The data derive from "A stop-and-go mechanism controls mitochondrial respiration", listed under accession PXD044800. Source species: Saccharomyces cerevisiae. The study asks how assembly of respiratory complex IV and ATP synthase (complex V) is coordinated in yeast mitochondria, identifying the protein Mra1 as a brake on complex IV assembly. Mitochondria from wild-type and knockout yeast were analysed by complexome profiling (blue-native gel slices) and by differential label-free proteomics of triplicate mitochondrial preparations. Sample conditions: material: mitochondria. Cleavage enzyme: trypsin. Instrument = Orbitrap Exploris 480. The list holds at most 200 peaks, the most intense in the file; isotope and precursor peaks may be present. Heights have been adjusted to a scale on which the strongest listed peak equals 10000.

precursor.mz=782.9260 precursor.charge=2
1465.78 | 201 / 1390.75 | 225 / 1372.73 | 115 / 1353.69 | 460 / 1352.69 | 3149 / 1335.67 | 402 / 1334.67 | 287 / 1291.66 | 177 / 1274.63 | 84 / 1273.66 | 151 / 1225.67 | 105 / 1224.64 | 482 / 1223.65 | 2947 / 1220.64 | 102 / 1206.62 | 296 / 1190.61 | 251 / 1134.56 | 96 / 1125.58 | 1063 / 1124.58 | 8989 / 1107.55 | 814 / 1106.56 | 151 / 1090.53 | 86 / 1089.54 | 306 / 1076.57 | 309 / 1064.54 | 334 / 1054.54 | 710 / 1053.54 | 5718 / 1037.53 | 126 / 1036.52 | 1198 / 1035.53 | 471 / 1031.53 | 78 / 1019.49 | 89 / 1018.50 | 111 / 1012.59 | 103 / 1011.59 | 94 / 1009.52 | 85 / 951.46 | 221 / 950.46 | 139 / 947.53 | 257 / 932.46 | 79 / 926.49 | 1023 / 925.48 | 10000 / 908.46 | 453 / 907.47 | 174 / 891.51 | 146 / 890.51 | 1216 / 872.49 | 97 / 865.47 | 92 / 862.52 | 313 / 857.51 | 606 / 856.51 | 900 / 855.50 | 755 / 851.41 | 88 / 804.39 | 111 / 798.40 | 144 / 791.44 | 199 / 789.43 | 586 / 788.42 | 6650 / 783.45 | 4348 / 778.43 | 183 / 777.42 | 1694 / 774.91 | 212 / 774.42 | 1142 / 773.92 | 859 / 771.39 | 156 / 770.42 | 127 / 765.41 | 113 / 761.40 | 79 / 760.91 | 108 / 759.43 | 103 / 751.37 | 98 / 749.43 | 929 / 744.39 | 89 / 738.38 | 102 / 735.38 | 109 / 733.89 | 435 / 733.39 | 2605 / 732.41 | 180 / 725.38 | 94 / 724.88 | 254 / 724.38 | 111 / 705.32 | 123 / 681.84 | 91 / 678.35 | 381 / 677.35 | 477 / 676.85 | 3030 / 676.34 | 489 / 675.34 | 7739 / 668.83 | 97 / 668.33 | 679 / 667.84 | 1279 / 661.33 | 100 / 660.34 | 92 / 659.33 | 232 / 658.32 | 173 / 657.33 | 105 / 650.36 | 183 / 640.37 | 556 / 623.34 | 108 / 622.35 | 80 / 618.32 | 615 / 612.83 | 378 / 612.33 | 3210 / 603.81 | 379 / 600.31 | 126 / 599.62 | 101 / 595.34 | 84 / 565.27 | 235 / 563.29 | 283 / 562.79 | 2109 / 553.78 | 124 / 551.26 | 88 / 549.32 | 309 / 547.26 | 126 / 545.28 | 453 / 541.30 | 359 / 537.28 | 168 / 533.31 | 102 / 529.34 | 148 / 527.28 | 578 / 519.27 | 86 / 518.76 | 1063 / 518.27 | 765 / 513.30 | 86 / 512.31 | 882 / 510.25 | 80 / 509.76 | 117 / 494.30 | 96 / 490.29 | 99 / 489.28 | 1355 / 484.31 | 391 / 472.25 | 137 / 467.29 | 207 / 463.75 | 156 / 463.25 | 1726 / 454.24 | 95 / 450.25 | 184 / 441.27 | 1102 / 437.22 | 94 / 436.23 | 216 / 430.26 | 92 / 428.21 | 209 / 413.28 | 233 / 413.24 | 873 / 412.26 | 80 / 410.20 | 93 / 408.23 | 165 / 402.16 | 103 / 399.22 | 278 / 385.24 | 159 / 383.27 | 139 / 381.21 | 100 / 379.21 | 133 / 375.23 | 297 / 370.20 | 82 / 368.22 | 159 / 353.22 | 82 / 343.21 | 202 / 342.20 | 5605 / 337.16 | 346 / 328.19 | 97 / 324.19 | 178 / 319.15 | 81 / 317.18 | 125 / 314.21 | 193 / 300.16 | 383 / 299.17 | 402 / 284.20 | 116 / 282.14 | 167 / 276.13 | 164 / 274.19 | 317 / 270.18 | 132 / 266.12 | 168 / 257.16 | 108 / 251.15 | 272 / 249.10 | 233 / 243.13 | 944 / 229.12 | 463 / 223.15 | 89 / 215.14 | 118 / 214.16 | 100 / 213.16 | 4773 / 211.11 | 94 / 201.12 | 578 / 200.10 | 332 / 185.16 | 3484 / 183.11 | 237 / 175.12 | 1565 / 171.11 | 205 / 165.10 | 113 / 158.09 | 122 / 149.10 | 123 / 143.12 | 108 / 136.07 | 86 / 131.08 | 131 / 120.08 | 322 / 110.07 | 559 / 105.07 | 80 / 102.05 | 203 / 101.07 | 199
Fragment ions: 101.07 Imm-Q | 102.05 Imm-E | 110.07 Imm-H | 143.12 internal-VA-CO | 158.09 y(1)-NH3 | 171.11 internal-VA | 175.12 y(1) | 183.11 internal-TV-H2O | 185.16 a(2) | 200.10 internal-AQ | 201.12 internal-TV | 211.11 internal-EV-H2O | 213.16 b(2) | 214.16 b(2)+i | 215.14 internal-LE-CO | 223.15 internal-HL-CO | 229.12 internal-EV | 243.13 internal-LE | 251.15 internal-HL | 257.16 y(2)-NH3 | 266.12 internal-QH | 274.19 y(2) | 282.14 internal-EVA-H2O | 299.17 internal-VAQ | 300.16 internal-EVA | 314.21 a(3) | 324.19 b(3)-H2O | 337.16 internal-AQH | 342.20 b(3) | 343.21 b(3)+i | 375.23 y(3) | 379.21 internal-QHL | 402.16 internal-GENT | 413.24 internal-LEVA | 428.21 internal-EVAQ | 436.23 internal-VAQH | 437.22 internal-HLGE | 441.27 b(4) | 450.25 internal-AQHL | 454.24 y(8)-H2O(2+) | 463.25 y(8)(2+) | 463.75 y(8)(2+)+i | 472.25 y(4)-NH3 | 484.31 a(5) | 489.28 y(4) | 490.29 y(4)+i | 494.30 b(5)-H2O | 512.31 b(5) | 518.27 y(9)-H2O(2+) | 518.76 y(9)-NH3(2+) | 519.27 y(9)-NH3(2+)+i | 527.28 y(9)(2+) | 553.78 y(10)-H2O(2+) | 562.79 y(10)(2+) | 563.29 y(10)(2+)+i | 600.31 y(5)-H2O | 603.81 y(11)-NH3(2+) | 612.33 y(11)(2+) | 612.83 y(11)(2+)+i | 618.32 y(5) | 622.35 b(6)-H2O | 623.34 b(6)-NH3 | 640.37 b(6) | 657.33 y(6)-H2O | 658.32 y(6)-NH3 | 667.84 y(12)-H2O(2+) | 668.33 y(12)-NH3(2+) | 668.83 y(12)-NH3(2+)+i | 675.34 y(6) | 676.34 y(6)+i | 676.85 y(12)(2+) | 677.35 y(12)(2+)+i | 724.38 y(13)-H2O(2+) | 724.88 y(13)-NH3(2+) | 725.38 y(13)-NH3(2+)+i | 733.39 y(13)(2+) | 733.89 y(13)(2+)+i | 749.43 a(7) | 770.42 y(7)-H2O | 771.39 y(7)-NH3 | 773.92 precursor-H2O(2+) | 774.42 precursor-NH3(2+) | 774.91 precursor-NH3(2+)+i | 777.42 b(7) | 778.43 b(7)+i | 788.42 y(7) | 789.43 y(7)+i | 890.51 b(8) | 891.51 b(8)+i | 907.47 y(8)-H2O | 908.46 y(8)-NH3 | 925.48 y(8) | 926.49 y(8)+i | 947.53 b(9) | 1035.53 y(9)-H2O | 1036.52 y(9)-NH3 | 1037.53 y(9)-NH3+i | 1053.54 y(9) | 1054.54 y(9)+i | 1076.57 b(10) | 1106.56 y(10)-H2O | 1107.55 y(10)-NH3 | 1124.58 y(10) | 1125.58 y(10)+i | 1190.61 b(11) | 1206.62 y(11)-NH3 | 1223.65 y(11) | 1273.66 b(12)-H2O | 1274.63 b(12)-NH3 | 1291.66 b(12) | 1334.67 y(12)-H2O | 1335.67 y(12)-NH3 | 1352.69 y(12) | 1353.69 y(12)+i | 1372.73 b(13)-H2O | 1465.78 y(13)
Best candidate: VLEVAQHLGENTVR
Confidence: 0.99
PTMs: none; Formula: C67H113N21O22; Monoisotopic mass: 1563.8369 Da; From protein: ATP synthase subunit beta, mitochondrial (ATP2, P00830); Protein positions: 80-93; Protein's organism: Saccharomyces cerevisiae; Residues whose order the peaks leave open: none